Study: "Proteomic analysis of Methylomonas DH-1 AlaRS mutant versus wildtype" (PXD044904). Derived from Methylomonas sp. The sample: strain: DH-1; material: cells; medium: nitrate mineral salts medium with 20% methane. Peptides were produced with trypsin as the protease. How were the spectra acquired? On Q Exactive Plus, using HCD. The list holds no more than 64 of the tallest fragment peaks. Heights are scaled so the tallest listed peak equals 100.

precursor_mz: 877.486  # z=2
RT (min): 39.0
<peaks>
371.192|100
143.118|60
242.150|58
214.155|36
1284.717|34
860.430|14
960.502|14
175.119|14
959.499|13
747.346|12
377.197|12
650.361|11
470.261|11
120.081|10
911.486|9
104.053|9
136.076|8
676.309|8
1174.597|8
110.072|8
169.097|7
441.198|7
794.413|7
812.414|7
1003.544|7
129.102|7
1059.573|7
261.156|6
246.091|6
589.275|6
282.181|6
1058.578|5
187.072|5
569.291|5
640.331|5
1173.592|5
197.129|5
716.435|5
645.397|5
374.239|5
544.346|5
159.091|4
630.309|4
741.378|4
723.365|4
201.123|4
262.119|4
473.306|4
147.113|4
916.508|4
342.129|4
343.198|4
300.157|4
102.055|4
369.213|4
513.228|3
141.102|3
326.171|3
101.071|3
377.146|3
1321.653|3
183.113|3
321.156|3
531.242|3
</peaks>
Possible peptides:
  [Carbamidomethyl]-IAEVPALSAEATAVLNK [75%]
  another sequence or form [25%]
Precursor neutral mass: 1752.957 Da
Peak identities:
| m/z | ion |
|---|---|
| 147.113 | y1 |
| 261.156 | y2 |
| 374.239 | y3 |
| 473.306 | y4 |
| 544.346 | y5 |
| 645.397 | y6 |
| 716.435 | y7 |
| 916.508 | y9 |
| 1003.544 | y10 |
| 1284.717 | y13 |
| 242.150 | b2 |
| 371.192 | b3 |
| 470.261 | b4 |
| 129.102 | y1-H2O |
| 143.118 | a1 |
| 214.155 | a2 |
| 343.198 | a3 |
| 141.102 | internal PA-CO |
| 169.097 | internal PA |
| 183.113 | internal LS-H2O |
| 197.129 | internal VP |
| 201.123 | internal LS |
| 282.181 | internal PAL |
| 300.157 | internal AEV |
| 326.171 | internal EVP |
| 369.213 | internal PALS |
| 569.291 | internal PALSAE |
| 102.055 | Imm-E |